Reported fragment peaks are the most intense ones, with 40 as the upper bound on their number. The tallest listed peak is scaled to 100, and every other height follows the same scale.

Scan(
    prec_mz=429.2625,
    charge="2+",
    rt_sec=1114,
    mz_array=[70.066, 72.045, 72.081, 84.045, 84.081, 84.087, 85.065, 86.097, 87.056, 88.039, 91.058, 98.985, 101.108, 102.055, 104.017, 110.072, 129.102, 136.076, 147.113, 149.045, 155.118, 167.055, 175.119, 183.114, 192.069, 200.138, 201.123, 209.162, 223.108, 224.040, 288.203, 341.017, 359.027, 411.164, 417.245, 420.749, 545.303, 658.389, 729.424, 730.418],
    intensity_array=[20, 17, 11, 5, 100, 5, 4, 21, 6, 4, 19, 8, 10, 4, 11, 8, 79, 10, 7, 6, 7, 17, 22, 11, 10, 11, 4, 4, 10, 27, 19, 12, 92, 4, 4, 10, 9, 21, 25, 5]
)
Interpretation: KALQELR 99%
Formula: C37H68N12O11; Mass error: -3.0 ppm; Share of listed intensity explained: 40%; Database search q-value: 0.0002; Neutral mass: 856.510 Da
Peak assignments: 84.08 -> immonium K-NH3, 729.42 -> y6, 175.12 -> y1, 658.39 -> y5, 86.10 -> immonium L/I, 288.20 -> y2, 200.14 -> b2, 183.11 -> b2-NH3, 420.75 -> p-NH3^2, 101.11 -> a1, 545.30 -> y4, 84.05 -> immonium E-H2O, 417.25 -> y3, 102.06 -> immonium E

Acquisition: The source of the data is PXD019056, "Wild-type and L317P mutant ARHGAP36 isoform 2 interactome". Sample origin: Mus musculus. The enzyme used for digestion was trypsin.